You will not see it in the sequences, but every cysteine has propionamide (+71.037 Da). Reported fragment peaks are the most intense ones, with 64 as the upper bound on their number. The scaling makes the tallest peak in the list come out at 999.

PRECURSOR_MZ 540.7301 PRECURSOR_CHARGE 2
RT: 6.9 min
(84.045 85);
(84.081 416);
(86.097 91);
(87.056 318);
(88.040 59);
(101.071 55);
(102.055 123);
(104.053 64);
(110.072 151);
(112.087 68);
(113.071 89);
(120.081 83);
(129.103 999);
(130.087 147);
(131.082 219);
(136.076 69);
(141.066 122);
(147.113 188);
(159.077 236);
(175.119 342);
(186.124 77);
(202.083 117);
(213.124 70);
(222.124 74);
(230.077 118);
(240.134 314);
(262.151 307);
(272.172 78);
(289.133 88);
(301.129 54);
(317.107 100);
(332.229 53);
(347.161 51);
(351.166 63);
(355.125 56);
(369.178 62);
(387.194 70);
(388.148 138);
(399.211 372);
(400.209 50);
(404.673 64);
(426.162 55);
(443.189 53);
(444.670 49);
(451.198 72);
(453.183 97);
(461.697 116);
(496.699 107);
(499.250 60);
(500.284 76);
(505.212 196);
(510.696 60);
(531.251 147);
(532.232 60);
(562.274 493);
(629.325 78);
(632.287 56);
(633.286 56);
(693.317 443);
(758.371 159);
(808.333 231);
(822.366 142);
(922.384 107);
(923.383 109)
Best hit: ASNDMYHSR
Certainty: confident, 99%
Modified residues: none | Chemical formula: C43H65N15O16S | Calculated monoisotopic mass: 1079.4454 Da | Explained intensity: 50% | Cleavages seen: 8 of 8 | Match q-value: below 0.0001 | Source protein: Cystatin-C (CST3, P01034) | Residues: 63-71 | Measured neutral mass: 1079.446 Da
Matched peaks: 562.27 is y(4), 693.32 is y(5), 399.21 is y(3), 175.12 is y(1), 87.06 is immonium N, 262.15 is y(2), 159.08 is b(2), 131.08 is a(2), 505.21 is y(8)^2+, 110.07 is immonium H, 388.15 is b(4), 141.07 is b(2)-18, 230.08 is internal ND, 202.08 is internal SN, 461.70 is y(7)^2+, 923.38 is y(7) M+1, 496.70 is y(8)-17^2+, 922.38 is y(7), 317.11 is internal SND, 453.18 is y(7)-17^2+, 136.08 is immonium Y, 112.09 is immonium R-17, 404.67 is y(6)^2+, 104.05 is immonium M, 88.04 is immonium D, 301.13 is internal YH, 347.16 is y(5)^2+, 444.67 is b(8)-18^2+

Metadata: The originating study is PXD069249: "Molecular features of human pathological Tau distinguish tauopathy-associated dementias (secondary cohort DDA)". Organism of origin: Homo sapiens. Sample conditions: material: brain tissue, Brodmann area 39; extract: sarkosyl-insoluble fraction; clinical group: Pick's disease. Protease for the digest: trypsin. Precursors were fragmented using HCD; instrument: Q Exactive HF.